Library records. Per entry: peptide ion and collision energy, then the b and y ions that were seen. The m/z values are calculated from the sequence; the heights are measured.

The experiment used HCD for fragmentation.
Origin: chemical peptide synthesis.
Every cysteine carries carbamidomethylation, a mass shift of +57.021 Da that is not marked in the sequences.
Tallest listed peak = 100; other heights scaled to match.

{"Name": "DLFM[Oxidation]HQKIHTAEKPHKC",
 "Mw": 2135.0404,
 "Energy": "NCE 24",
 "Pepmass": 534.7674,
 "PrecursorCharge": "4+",
 "mass_to_charge": [636.650,179.048,229.118,271.131,538.616,587.628,653.340,532.605,541.255,554.272],
 "I": [100,20,20,20,20,20,20,10,10,10],
 "annotation": ["y15^3","y1","b2","y4^2","y13^3","y14^3","b16^3","b13^3","y4","y9^2"]}

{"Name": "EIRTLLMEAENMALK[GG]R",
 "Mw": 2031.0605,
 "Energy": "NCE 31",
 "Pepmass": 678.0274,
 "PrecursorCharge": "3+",
 "mass_to_charge": [601.378,726.451,846.461,732.419,986.534,857.491,1057.571,530.341,975.504,175.119,417.257,493.771,1186.614,529.289,650.832,613.367,1046.541,593.810,895.474,1300.657,716.352,423.734,366.713],
 "I": [100,70,65,55,54,53,43,35,29,25,25,25,23,22,16,15,14,12,11,11,10,8,5],
 "annotation": ["y4","b6","y6","y5","b8","b7","b9","y3","y7","y1","y2","b8^2","b10","b9^2","b11^2","b5","y8","b10^2","y14^2","b11","b12^2","y6^2","y5^2"]}

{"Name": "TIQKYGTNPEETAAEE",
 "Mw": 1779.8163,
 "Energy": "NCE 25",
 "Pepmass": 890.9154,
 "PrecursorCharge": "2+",
 "mass_to_charge": [875.363,906.468,277.103,343.198,215.139,348.140,717.349,752.868,634.356,1261.606,681.830,520.225,1433.691,817.389,783.850,1504.728,631.307,1132.563,1362.654,792.425,419.177,148.060,566.785,691.377,471.293,1310.538,1438.633,649.268,989.406,1147.475,1566.692],
 "I": [100,98,46,42,39,39,39,38,37,35,34,30,28,27,26,26,25,24,23,21,20,19,16,13,12,12,12,11,9,8,6],
 "annotation": ["y8","b8","y2","b3","b2","y3","b13^2","b14^2","b5","b11","b12^2","y5","b13","b15^2","y14^2","b14","b11^2","b10","b12","b7","y4","y1","b10^2","b6","b4","y12","y13","y6","y9","y11","y14"]}

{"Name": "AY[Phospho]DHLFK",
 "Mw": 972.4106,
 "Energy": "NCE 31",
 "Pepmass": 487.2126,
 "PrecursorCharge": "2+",
 "mass_to_charge": [567.160,147.113,294.181,680.244,659.351,451.694,902.381,315.074,407.265,544.324,827.312,430.101,284.084,272.666,340.626],
 "I": [100,83,77,70,48,42,37,29,29,27,24,22,4,3,3],
 "annotation": ["b4","y1","y2","b5","y5","y6^2","y6","b2","y3","y4","b6","b3","b4^2","y4^2","b5^2"]}

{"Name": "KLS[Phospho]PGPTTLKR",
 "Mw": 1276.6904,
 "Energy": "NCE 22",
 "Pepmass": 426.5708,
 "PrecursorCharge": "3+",
 "mass_to_charge": [435.264,517.346,358.227,416.298,563.259,618.393,518.763,242.186,303.214,409.185,715.446,259.176,175.119,381.183,386.737,575.305,208.653,761.359,772.468,282.133,330.659,862.407],
 "I": [100,28,20,19,17,17,15,12,11,10,9,8,6,6,6,5,3,3,3,2,2,2],
 "annotation": ["y8^2","y4","y6^2","y3","b5","y5","y9^2","b2","y2","b3","y6","y4^2","y1","b7^2","y7^2","y10^2","y3^2","b7","y7","b5^2","b6^2","b8"]}

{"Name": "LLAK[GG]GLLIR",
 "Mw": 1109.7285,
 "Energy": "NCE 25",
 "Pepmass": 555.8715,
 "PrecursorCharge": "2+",
 "mass_to_charge": [442.787,884.568,571.393,499.329,227.175,813.531,540.350,401.287,175.119,288.203,936.624,298.213,407.269,710.456,823.540,514.371,997.652,597.372],
 "I": [100,87,69,43,40,29,25,18,16,12,12,11,11,11,7,6,6,4],
 "annotation": ["y7^2","y7","y5","y8^2","b2","y6","b4","y3","y1","y2","b8","b3","y6^2","b6","b7","y4","y8","b5"]}

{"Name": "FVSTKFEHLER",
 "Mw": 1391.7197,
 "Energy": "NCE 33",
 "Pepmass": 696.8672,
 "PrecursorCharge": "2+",
 "mass_to_charge": [830.416,1146.590,573.799,175.119,247.144,554.305,683.347,958.510,623.333,479.759,1059.558,530.283,304.162,334.176,417.246,710.387,839.430,563.319,1089.573,1218.615,976.489,1245.659],
 "I": [100,78,77,44,42,37,36,34,22,19,19,15,12,10,9,5,4,3,3,3,2,2],
 "annotation": ["y6","y9","y9^2","y1","b2","y4","y5","y7","y10^2","y7^2","y8","y8^2","y2","b3","y3","b6","b7","b5","b9","b10","b8","y10"]}

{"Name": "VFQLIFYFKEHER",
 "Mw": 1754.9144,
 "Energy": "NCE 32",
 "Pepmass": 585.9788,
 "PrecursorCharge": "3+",
 "mass_to_charge": [691.367,755.396,578.283,634.825,1155.558,1008.490,845.426,175.119,698.358,828.930,247.144,570.263,504.749,1268.642,441.220,375.203,423.217],
 "I": [100,100,81,81,81,68,59,55,47,46,37,36,26,26,24,18,10],
 "annotation": ["y10^2","y11^2","y8^2","y9^2","y8","y7","y6","y1","y5","y12^2","b2","y4","y7^2","y9","y3","b3","y6^2"]}

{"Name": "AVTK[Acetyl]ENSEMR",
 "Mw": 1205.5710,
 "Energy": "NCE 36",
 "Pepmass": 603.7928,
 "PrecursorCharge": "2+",
 "mass_to_charge": [765.320,1036.473,636.277,935.425,306.159,171.113,272.160,175.119,522.234,468.216,435.202,518.740,1135.541],
 "I": [100,81,50,43,30,28,27,16,14,9,6,5,1],
 "annotation": ["y6","y8","y5","y7","y2","b2","b3","y1","y4","y7^2","y3","y8^2","y9"]}

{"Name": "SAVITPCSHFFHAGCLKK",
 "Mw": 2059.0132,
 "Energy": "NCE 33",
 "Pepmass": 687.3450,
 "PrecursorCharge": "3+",
 "mass_to_charge": [794.879,258.145,845.403,159.076,901.945,147.113,746.353,960.508,676.381,813.440,275.208,951.479,371.229,605.344,1107.577,666.338,472.277,1244.636,1331.668,1588.751,388.292,622.821,407.224,1491.698],
 "I": [100,59,54,36,23,12,10,10,9,9,8,8,7,7,7,6,4,4,3,3,2,2,1,1],
 "annotation": ["y13^2","b3","y14^2","b2","y15^2","y1","y12^2","y8","y6","y7","y2","y16^2","b4","y5","y9","y11^2","b5","y10","y11","y13","y3","y10^2","y7^2","y12"]}